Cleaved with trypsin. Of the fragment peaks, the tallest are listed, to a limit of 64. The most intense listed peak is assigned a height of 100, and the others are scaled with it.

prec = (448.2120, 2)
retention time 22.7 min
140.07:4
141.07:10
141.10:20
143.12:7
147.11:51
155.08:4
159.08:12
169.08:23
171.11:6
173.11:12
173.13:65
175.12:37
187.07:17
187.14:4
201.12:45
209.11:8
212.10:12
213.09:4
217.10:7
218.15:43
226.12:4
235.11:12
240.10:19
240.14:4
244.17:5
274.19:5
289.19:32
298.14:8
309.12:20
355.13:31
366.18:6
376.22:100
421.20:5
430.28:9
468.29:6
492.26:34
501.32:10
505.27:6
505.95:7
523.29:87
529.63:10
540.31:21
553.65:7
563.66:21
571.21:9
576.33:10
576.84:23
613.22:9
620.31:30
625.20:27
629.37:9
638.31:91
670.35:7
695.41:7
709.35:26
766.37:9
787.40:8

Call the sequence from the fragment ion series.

A neutral mass of 894.409 Da follows from the precursor at m/z 448.2120 with charge 2+.

Start at 19.018 (water plus a proton) and follow the y series from the C-terminus:
y1 147.11: +128.09 = K
y2 218.15: +71.04 = A
y3 289.19: +71.04 = A
y4 376.22: +87.03 = S
y5 523.29: +147.07 = F
y6 638.31: +115.02 = D
y7 709.35: +71.04 = A
y8 766.37: +57.02 = G
Interval from the last y ion to the full peptide (MH+): 129.05 = E

We match the spectrum to EGADFSAAK, calculated mass 894.408 Da.

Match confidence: 99%
Peak assignments: y(1) = 147.11, a(2) = 159.08, b(2) = 187.07, y(2)-NH3 = 201.12, internal-FS-H2O = 217.10, y(2) = 218.15, internal-FS = 235.11, b(3)-H2O = 240.10, y(3) = 289.19, b(4)-H2O = 355.13, y(4) = 376.22, y(5)-H2O = 505.27, y(5) = 523.29, y(6)-H2O = 620.31, y(6) = 638.31, y(7) = 709.35, y(8) = 766.37